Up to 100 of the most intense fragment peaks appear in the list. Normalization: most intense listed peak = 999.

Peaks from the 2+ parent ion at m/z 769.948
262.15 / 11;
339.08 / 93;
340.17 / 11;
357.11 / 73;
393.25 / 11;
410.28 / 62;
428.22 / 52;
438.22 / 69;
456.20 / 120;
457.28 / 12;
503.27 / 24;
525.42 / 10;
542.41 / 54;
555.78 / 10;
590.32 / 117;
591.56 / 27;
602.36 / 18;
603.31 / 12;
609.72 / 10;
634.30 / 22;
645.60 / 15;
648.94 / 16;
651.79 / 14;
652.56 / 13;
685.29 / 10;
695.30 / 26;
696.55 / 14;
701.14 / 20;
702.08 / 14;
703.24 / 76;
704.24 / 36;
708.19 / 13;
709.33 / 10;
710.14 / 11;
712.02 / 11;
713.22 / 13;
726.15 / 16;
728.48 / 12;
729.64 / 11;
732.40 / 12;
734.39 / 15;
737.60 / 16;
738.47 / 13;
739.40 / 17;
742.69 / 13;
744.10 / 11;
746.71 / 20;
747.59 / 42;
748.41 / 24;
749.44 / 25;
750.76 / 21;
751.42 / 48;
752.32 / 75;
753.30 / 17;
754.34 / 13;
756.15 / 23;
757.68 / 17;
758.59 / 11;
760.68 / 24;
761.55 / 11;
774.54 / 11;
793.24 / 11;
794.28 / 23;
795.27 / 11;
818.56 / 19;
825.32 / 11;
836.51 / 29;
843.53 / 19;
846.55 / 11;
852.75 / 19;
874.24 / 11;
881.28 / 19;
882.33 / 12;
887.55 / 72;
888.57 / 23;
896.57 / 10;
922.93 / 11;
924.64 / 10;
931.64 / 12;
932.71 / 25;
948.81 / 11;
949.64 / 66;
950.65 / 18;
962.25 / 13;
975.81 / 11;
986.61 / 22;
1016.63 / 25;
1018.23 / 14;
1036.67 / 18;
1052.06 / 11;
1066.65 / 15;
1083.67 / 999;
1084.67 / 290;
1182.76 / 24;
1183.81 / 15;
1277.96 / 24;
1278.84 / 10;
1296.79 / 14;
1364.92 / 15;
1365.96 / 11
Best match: ELNVPVIAISQLSR [secure]
PTMs: none
Formula: C68H119N19O21
Explained intensity: 62%
Cleavages seen: 7 of 13
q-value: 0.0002
Observed mass: 1537.881 Da
Order not shown by the fragments: E1-N3, I7-A8, Q11-R14
Labelled peaks: b3-H2O = 339.08, b3 = 357.11, a4 = 428.22, b4-H2O = 438.22, b4 = 456.20, b4 iso1 = 457.28, y4 = 503.27, y10++ = 542.41, y5 = 590.32, b6-H2O = 634.30, b7-H2O = 747.59, b8 = 836.51, y8 = 887.55, y8 iso1 = 888.57, b9 = 949.64, b9 iso1 = 950.65, y9 = 986.61, y10 = 1083.67, y10 iso1 = 1084.67, y11 = 1182.76, y11 iso1 = 1183.81

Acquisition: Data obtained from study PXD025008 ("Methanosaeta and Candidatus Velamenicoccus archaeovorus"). Experimental condition: run type: fraction series; organism: Methanosaeta and Candidatus Velamenicoccus archaeovorus (enrichment culture); material: cells; medium: methanogenic medium with limonene as carbon source; extract: 10 000 S pellet (10kS cells); fraction: gel slice 01. The peptides come from proteins digested with trypsin. Mass spectrometer: LTQ Orbitrap Velos. Fragmentation method: CID. Low-resolution MS/MS; allow 0.5 m/z on fragment masses.